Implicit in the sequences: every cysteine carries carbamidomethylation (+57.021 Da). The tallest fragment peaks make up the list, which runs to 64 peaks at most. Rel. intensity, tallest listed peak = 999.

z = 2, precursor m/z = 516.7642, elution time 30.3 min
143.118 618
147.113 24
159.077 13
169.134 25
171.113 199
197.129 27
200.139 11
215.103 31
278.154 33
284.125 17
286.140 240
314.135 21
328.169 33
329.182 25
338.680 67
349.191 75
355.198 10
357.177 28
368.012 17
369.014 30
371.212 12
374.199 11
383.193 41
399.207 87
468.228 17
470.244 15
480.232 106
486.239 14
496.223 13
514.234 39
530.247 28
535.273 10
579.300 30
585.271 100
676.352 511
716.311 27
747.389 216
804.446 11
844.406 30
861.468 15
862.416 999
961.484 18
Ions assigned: 143.118 (a2), 147.113 (y1), 169.134 (internal PV-CO), 171.113 (b2), 197.129 (internal PV), 215.103 (internal VD), 278.154 (y2), 284.125 (internal DAP), 286.140 (b3), 328.169 (internal PVM), 329.182 (a4), 338.680 (y6++), 349.191 (y3), 357.177 (b4), 374.199 (y7++), 383.193 (internal VDAP), 399.207 (internal APVM), 480.232 (y4), 530.247 (internal PVMAM), 579.300 (y5), 676.352 (y6), 747.389 (y7), 844.406 (y8-H2O), 862.416 (y8), 961.484 (y9)
Sequences that fit:
1) AVDAPVMAMK (99%)
Mods: none; Chemical formula: C44H77N11O13S2; Precursor error: -0.5 ppm; Explained intensity: 90%; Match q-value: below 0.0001; Protein: PMS1 protein homolog 1 (PMS1, P54277); Precursor neutral mass: 1031.514 Da; Order not shown by the fragments: none

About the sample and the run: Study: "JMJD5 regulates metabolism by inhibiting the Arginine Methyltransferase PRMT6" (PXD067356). Species in the dataset: Homo sapiens and Mus musculus. Conditions of this sample: genotype: JMJD5 catalytically dead mutant. The enzyme used for digestion was trypsin. Spectra from Orbitrap Fusion Lumos, fragmentation method HCD.